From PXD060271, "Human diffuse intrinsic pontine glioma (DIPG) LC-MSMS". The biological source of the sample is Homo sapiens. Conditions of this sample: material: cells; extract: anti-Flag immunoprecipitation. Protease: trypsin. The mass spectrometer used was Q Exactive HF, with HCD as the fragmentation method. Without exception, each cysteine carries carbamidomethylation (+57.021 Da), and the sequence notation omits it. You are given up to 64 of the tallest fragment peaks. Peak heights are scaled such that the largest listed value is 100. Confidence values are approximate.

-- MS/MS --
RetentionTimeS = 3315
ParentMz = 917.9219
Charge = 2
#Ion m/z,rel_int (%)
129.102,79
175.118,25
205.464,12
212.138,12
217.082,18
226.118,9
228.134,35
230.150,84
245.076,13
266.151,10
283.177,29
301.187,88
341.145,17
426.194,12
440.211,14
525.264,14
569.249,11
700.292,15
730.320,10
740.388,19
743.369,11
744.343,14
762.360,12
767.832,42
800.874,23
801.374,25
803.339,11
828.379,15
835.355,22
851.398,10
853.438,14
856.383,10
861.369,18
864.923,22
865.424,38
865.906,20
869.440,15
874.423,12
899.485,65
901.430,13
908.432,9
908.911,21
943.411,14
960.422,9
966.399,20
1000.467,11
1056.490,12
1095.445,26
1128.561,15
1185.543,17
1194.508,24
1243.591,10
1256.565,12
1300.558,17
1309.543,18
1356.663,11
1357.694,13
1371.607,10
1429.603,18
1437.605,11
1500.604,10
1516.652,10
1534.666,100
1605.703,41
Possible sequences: {"TKAPQDVEMKDLEDES": "firm"}
Modified residues: none; Formula: C75H123N19O32S; Theoretical neutral mass: 1833.8302 Da; Cleavages seen: 13 of 15; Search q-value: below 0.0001; Source protein: Uncharacterized protein C11orf98 (C11orf98, E9PRG8); Stretches of unproven order: T1-K2, E15-S16
Fragment assignments: 835.355 y7, 966.399 y8, 1095.445 y9, 1194.508 y10, 1309.543 y11, 1437.605 y12, 1534.666 y13, 767.832 y13²⁺, 1605.703 y14, 803.339 y14²⁺, 230.150 b2, 301.187 b3, 740.388 b7, 869.440 b8, 1000.467 b9, 1128.561 b10, 1243.591 b11, 1356.663 b12, 743.369 b13²⁺, 800.874 b14²⁺, 217.082 y2-H2O, 1516.652 y13-H2O, 212.138 b2-H2O, 283.177 b3-H2O, 856.383 b15-H2O²⁺, 908.911 prec-H2O²⁺, 226.118 int. PQ, 245.076 int. ED, 341.145 int. PQD, 440.211 int. PQDV, 569.249 int. PQDVE, 700.292 int. PQDVEM, 801.374 b14²⁺ iso1